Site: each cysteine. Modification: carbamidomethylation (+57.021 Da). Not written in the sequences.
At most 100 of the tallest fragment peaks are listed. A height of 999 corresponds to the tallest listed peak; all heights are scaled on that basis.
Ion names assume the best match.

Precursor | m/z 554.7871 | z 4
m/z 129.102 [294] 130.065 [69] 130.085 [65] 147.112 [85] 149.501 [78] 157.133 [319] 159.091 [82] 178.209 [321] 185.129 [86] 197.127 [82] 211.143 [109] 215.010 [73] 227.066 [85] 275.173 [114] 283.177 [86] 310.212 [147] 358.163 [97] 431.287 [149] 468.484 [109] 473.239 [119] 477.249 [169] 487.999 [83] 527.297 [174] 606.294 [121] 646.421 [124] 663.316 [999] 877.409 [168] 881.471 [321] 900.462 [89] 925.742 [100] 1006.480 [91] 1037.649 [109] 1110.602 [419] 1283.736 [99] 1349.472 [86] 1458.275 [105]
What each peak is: 129.102 y1-H2O; 130.085 y1-NH3; 147.112 y1; 159.091 immonium W; 211.143 b2-NH3; 275.173 y2; 310.212 internal PLV; 358.163 internal LED; 477.249 y4; 606.294 y5; 663.316 y6; 877.409 y8
Best match: VKPLVDSTWALEDVGEAMQK
Probability correct: 0.90
Chemical formula: C98H158N24O32S; Calculated mass: 2215.1195 Da; Cleavages seen: 6 of 19; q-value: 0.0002; Observed mass: 2215.119 Da; Residues the ladder does not order: V1-E12, D13-V14, A17-M18

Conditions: The study covers Spodoptera frugiperda and Trichoplusia ni. The protein sample was treated with trypsin for digestion. Fragments with a clear isotope pattern were recalculated as singly charged ions.